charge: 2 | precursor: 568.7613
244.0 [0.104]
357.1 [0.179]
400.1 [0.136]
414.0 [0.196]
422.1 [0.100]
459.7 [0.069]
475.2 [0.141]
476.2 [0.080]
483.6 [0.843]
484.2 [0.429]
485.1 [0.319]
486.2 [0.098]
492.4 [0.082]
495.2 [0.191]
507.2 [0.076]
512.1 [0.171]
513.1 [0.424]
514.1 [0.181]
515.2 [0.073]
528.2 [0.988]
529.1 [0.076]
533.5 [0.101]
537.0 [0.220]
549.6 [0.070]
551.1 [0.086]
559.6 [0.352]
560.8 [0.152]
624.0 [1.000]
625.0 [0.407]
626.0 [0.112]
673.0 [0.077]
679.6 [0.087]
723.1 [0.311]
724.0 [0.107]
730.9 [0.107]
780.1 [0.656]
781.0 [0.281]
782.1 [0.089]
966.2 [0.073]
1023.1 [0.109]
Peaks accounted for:
244.0 → y2-H2O
357.1 → b3
414.0 → b4
422.1 → y3
483.6 → y8^2
495.2 → b5-H2O
512.1 → y9^2
513.1 → b5
514.1 → b5 M+1
537.0 → y4
559.6 → parent-H2O^2
624.0 → y5
625.0 → y5 M+1
723.1 → y6
724.0 → y6 M+1
780.1 → y7
781.0 → y7 M+1
966.2 → y8
ID: IGWGVSDC[Carbamidomethyl]SR
Match probability: 0.99
Modifications: carbamidomethylation on C8
Molecular formula: C47H73N15O16S
Theoretical neutral mass: 1135.5080 Da
Intensity explained: 62%
Cleavages seen: 7 of 9
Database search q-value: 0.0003
Precursor neutral mass: 1135.508 Da

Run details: Digested with trypsin. Method used for fragmentation: CID. Fragment tolerance: 0.5 m/z.